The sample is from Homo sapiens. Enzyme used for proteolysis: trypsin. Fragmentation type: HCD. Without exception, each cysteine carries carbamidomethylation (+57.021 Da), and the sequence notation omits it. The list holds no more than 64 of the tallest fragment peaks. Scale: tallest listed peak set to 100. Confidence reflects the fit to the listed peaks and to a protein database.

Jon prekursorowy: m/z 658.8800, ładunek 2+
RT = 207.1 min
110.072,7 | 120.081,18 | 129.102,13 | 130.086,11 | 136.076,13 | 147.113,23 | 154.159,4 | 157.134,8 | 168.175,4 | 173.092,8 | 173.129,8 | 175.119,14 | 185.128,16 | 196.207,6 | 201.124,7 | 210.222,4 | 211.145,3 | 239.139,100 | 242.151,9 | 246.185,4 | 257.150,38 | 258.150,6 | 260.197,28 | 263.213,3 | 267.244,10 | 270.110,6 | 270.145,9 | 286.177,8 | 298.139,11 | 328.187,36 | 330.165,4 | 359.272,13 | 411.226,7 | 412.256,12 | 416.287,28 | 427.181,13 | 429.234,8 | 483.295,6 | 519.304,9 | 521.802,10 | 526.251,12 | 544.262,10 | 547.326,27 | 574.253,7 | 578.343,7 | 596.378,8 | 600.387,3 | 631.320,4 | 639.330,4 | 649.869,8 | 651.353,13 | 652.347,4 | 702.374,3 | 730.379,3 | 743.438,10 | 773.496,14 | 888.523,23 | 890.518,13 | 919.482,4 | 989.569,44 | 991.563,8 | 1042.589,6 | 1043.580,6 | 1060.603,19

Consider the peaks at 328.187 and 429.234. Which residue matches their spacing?
Measured gap 101.047 versus residue mass 101.048: a match to threonine (T).

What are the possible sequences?
1) [+42.0106]-TLATDILMGVLK (0.99)

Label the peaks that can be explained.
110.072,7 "n/a" | 120.081,18 "n/a" | 129.102,13 "y1-H2O" | 130.086,11 "y1-NH3" | 136.076,13 "n/a" | 147.113,23 "y1" | 154.159,4 "n/a" | 157.134,8 "internal LA-CO" | 168.175,4 "n/a" | 173.092,8 "internal AT" | 173.129,8 "n/a" | 175.119,14 "n/a" | 185.128,16 "internal LA" | 196.207,6 "n/a" | 201.124,7 "n/a" | 210.222,4 "n/a" | 211.145,3 "n/a" | 239.139,100 "b2-H2O" | 242.151,9 "n/a" | 246.185,4 "n/a" | 257.150,38 "b2" | 258.150,6 "n/a" | 260.197,28 "y2" | 263.213,3 "n/a" | 267.244,10 "n/a" | 270.110,6 "n/a" | 270.145,9 "n/a" | 286.177,8 "internal LAT" | 298.139,11 "n/a" | 328.187,36 "b3" | 330.165,4 "internal TDI" | 359.272,13 "n/a" | 411.226,7 "b4-H2O" | 412.256,12 "n/a" | 416.287,28 "y4" | 427.181,13 "n/a" | 429.234,8 "b4" | 483.295,6 "n/a" | 519.304,9 "n/a" | 521.802,10 "y10-H2O++" | 526.251,12 "b5-H2O" | 544.262,10 "b5" | 547.326,27 "y5" | 574.253,7 "n/a" | 578.343,7 "y11-H2O++" | 596.378,8 "n/a" | 600.387,3 "n/a" | 631.320,4 "n/a" | 639.330,4 "b6-H2O" | 649.869,8 "parent-H2O++" | 651.353,13 "n/a" | 652.347,4 "n/a" | 702.374,3 "n/a" | 730.379,3 "n/a" | 743.438,10 "n/a" | 773.496,14 "y7" | 888.523,23 "y8" | 890.518,13 "n/a" | 919.482,4 "n/a" | 989.569,44 "y9" | 991.563,8 "n/a" | 1042.589,6 "y10-H2O" | 1043.580,6 "y10-NH3" | 1060.603,19 "y10"

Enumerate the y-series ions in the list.
y1, y2, y4, y5, y7, y8, y9 and y10.

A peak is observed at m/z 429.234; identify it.
Ion b4 is the peak at m/z 429.234: the first 4 residues (TLAT), charge 1+.

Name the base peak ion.
m/z 239.139 is assigned as b2-H2O, that is, the first 2 residues (TL), charge 1+ after loss of water.